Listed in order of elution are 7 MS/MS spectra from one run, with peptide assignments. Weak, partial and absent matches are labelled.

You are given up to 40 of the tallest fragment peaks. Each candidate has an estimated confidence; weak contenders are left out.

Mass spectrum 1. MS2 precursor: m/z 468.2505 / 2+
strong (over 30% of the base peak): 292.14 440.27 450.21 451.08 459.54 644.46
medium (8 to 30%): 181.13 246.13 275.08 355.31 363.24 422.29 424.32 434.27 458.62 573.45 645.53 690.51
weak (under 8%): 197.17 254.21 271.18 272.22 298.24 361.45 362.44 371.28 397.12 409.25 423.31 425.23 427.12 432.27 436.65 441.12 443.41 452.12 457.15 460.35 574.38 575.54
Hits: {"YQAVIDAR": 0.95}
Molecular formula: C41H66N12O13
Precursor error: -0.8 ppm
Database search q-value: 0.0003
From protein: Multiple sugar transport system substrate-binding protein (SAMN02745229_00845, A0A1M5V347)
Organism: Butyrivibrio fibrisolvens
Peak identities:
m/z 246.13: y2
m/z 275.08: b2-NH3
m/z 292.14: b2
m/z 361.45: y3
m/z 363.24: b3
m/z 434.27: a4
m/z 459.54: prec-H2O^2
m/z 573.45: y5
m/z 574.38: y5 13C
m/z 644.46: y6
m/z 645.53: y6 13C
m/z 690.51: b6

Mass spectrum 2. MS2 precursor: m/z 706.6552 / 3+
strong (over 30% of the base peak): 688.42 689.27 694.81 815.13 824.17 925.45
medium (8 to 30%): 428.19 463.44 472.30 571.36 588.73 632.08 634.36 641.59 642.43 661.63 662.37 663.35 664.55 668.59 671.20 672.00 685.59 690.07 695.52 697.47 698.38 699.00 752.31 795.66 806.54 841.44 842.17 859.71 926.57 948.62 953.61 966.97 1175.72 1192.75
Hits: {"VSDVAPYTDGSTPSGSSAYEK": 0.60}
Peak identities:
m/z 463.44: y9^2
m/z 472.30: b5
m/z 815.13: y16-H2O^2
m/z 824.17: y16^2
m/z 859.71: y17^2
m/z 925.45: y9
m/z 926.57: y9 13C
m/z 948.62: b9

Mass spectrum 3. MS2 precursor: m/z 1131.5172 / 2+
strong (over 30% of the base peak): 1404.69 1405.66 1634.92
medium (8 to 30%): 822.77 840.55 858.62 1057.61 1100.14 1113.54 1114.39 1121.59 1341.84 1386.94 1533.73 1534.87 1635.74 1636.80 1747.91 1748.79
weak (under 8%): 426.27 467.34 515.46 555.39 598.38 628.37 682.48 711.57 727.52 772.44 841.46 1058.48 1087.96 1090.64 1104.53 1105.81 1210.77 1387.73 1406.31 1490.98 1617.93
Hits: {"VADGTALTEPSVSM(ox)DGTFYER": 0.90}
Molecular formula: C96H148N24O37S
Precursor error: +1.8 ppm
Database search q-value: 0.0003
From protein: MBG domain-containing protein (SAMN02745229_04142, A0A1M6GV77)
Organism: Butyrivibrio fibrisolvens
Peak identities:
m/z 426.27: b5-H2O
m/z 467.34: y3
m/z 515.46: b6
m/z 628.37: b7
m/z 711.57: b8-H2O
m/z 772.44: y6
m/z 840.55: b9-H2O
m/z 841.46: b9-H2O 13C
m/z 858.62: b9
m/z 1104.53: y9-NH3
m/z 1121.59: y9
m/z 1210.77: b13-H2O
m/z 1404.69: y12
m/z 1405.66: y12 13C
m/z 1490.98: b15
m/z 1533.73: y13
m/z 1534.87: y13 13C
m/z 1617.93: y14-NH3
m/z 1634.92: y14
m/z 1635.74: y14 13C
m/z 1747.91: y15
m/z 1748.79: y15 13C

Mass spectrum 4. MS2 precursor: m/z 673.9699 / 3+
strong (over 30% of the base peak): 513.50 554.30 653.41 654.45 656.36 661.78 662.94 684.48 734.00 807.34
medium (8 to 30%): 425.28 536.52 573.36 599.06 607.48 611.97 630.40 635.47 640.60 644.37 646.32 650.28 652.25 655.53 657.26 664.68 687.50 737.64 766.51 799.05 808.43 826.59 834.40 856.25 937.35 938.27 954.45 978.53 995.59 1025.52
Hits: {"WYAEEGAFADNLVEDYK": 0.90}
Molecular formula: C93H126N20O31
Precursor error: -0.9 ppm
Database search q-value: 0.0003
From protein: Small ribosomal subunit protein uS3 (rpsC, A0A1M5ZS69)
Organism: Butyrivibrio fibrisolvens
Peak identities:
m/z 425.28: y3
m/z 513.50: b9^2
m/z 554.30: y4
m/z 607.48: y10^2
m/z 653.41: y5
m/z 654.45: y5 13C
m/z 684.48: b12^2
m/z 734.00: b13^2
m/z 766.51: y6
m/z 807.34: b7
m/z 808.43: b7 13C
m/z 856.25: b15^2
m/z 954.45: b8
m/z 978.53: y8-NH3
m/z 995.59: y8
m/z 1025.52: b9

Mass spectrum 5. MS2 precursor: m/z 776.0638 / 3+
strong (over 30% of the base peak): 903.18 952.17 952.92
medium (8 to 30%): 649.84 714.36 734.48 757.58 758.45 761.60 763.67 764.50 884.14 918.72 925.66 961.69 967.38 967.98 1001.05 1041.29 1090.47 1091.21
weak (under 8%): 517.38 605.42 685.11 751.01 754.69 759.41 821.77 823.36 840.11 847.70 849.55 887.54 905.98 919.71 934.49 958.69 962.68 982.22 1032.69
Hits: {"NDM(ox)EVTVLNYGINIQNVFVK": 0.90}
Molecular formula: C103H164N26O33S
Precursor error: +0.9 ppm
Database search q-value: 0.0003
From protein: Aldose 1-epimerase (SAMN02745229_02094, A0A1M5Z9G9)
Organism: Butyrivibrio fibrisolvens
Peak identities:
m/z 605.42: b5
m/z 734.48: y6
m/z 761.60: y13^2
m/z 847.70: y7
m/z 958.69: b17-H2O^2
m/z 961.69: y8
m/z 962.68: y8 13C
m/z 1041.29: b18^2
m/z 1090.47: b19^2

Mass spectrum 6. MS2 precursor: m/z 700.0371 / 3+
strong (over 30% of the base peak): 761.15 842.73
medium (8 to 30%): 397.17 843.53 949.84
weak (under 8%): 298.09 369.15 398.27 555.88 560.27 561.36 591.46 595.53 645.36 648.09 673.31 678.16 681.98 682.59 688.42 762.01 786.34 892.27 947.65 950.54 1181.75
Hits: {"EADVYIIIAYTDIVEDKK": 0.90}
Molecular formula: C96H152N20O32
Precursor error: +0.6 ppm
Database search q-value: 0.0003
From protein: Butyryl-CoA dehydrogenase (SAMN02745229_03520, A0A1M6DH61)
Organism: Butyrivibrio fibrisolvens
Peak identities:
m/z 397.17: b4-H2O
m/z 398.27: b4-H2O 13C
m/z 560.27: b5-H2O
m/z 561.36: b5-H2O 13C
m/z 591.46: y10^2
m/z 648.09: y11^2
m/z 673.31: b6-H2O
m/z 761.15: y13^2
m/z 842.73: y14^2
m/z 892.27: y15^2
m/z 949.84: y16^2

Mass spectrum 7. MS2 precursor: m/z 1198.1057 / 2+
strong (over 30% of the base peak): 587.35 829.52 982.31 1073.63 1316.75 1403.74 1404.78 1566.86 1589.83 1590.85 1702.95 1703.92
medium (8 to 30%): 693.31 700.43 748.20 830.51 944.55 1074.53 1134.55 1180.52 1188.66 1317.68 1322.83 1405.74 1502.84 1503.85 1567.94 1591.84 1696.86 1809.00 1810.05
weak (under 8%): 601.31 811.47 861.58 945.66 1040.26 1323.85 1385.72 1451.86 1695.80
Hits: {"FGIDFILSVSKDEDELPESVR": 0.99}
Molecular formula: C107H167N25O37
Precursor error: +0.6 ppm
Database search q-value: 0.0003
From protein: Twitching motility protein PilT (SAMN02745229_01087, A0A1M5WPM0)
Organism: Butyrivibrio fibrisolvens
Peak identities:
m/z 587.35: y5
m/z 693.31: b6
m/z 700.43: y6
m/z 811.47: y7-H2O
m/z 829.52: y7
m/z 830.51: y7 13C
m/z 944.55: y8
m/z 945.66: y8 13C
m/z 982.31: y17^2
m/z 1073.63: y9
m/z 1074.53: y9 13C
m/z 1188.66: y10
m/z 1316.75: y11
m/z 1317.68: y11 13C
m/z 1322.83: b12
m/z 1323.85: b12 13C
m/z 1385.72: y12-H2O
m/z 1403.74: y12
m/z 1404.78: y12 13C
m/z 1451.86: b13
m/z 1502.84: y13
m/z 1503.85: y13 13C
m/z 1566.86: b14
m/z 1567.94: b14 13C
m/z 1589.83: y14
m/z 1590.85: y14 13C
m/z 1695.80: b15
m/z 1696.86: b15 13C
m/z 1702.95: y15
m/z 1703.92: y15 13C
m/z 1809.00: b16
m/z 1810.05: b16 13C

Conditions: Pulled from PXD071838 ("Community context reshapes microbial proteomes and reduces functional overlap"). The proteins were cleaved with trypsin. Dissociation method: CID. The fragment scans are low resolution (about ±0.5 m/z).